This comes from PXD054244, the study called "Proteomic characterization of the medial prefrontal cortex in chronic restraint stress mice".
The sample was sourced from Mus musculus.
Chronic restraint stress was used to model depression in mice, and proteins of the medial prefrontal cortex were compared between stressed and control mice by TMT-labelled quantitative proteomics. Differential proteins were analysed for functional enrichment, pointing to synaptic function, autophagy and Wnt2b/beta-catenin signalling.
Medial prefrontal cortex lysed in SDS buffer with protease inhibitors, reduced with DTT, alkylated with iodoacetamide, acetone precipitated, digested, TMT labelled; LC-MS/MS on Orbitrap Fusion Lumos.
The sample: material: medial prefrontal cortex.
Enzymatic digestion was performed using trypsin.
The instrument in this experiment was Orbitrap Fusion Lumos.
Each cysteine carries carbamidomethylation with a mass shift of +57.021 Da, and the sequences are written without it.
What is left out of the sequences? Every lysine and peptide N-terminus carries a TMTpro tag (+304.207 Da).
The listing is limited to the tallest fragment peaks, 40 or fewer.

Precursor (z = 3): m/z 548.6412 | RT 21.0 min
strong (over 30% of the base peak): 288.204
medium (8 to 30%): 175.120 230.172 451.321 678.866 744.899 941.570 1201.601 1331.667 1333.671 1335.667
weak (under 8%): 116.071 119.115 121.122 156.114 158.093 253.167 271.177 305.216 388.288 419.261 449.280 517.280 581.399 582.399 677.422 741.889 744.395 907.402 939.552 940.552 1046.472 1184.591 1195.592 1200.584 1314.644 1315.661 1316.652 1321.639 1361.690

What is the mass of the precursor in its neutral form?
By the relation M = (m/z − 1.00728) × 3, M is 1642.902 Da.

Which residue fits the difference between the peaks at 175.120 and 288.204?
The spacing comes out at 113.084. That corresponds to leucine or isoleucine (L/I), residue mass 113.084.

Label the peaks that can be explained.
288.20 y_2 | 175.12 y_1 | 678.87 b_6²⁺ | 305.22 intact tag | 271.18 y_2-NH3 | 517.28 y_4 | 158.09 y_1-NH3 | 907.40 y_7 | 449.28 b_2²⁺

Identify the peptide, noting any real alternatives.
KCTENDIR (0.99)